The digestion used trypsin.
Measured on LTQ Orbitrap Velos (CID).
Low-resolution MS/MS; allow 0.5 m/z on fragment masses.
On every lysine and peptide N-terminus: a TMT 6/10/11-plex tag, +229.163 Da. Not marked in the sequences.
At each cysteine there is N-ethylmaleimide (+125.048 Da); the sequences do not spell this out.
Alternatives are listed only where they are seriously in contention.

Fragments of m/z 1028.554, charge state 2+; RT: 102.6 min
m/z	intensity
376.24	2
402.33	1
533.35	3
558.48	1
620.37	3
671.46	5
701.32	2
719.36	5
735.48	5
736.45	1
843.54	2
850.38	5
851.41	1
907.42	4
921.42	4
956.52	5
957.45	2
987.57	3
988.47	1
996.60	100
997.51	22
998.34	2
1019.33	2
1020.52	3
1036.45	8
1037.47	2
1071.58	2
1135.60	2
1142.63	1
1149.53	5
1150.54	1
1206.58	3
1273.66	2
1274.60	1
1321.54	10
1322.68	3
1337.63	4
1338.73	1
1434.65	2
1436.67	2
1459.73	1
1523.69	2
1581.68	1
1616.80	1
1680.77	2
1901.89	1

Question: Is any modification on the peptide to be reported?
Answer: Yes, this peptide carries oxidation on M13.

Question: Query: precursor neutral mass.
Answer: Using (m/z − 1.00728) × 2, the mass is 2055.093 Da.

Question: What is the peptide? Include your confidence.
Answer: TAMSVMADLGDLM[Oxidation]VK
Confidence in the match: high, 99%

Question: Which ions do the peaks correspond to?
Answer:
- 376.24: y1
- 533.35: b3
- 620.37: b4
- 701.32: b5-H2O
- 719.36: b5
- 735.48: y4
- 736.45: y4 isotope
- 907.42: y6
- 921.42: b7
- 1020.52: y7
- 1036.45: b8
- 1037.47: b8 isotope
- 1135.60: y8
- 1149.53: b9
- 1150.54: b9 isotope
- 1321.54: b11
- 1322.68: b11 isotope
- 1337.63: y10
- 1338.73: y10 isotope
- 1434.65: b12
- 1523.69: y12
- 1581.68: b13
- 1680.77: b14

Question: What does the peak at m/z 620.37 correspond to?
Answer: m/z 620.37: b4, the first 4 residues (TAMS), charge 1+.

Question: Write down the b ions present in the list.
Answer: b3, b4, b5, b7, b8, b9, b11, b12, b13 and b14.

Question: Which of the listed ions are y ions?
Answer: y1, y4, y6, y7, y8, y10 and y12.

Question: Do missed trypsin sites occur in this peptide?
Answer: None were missed.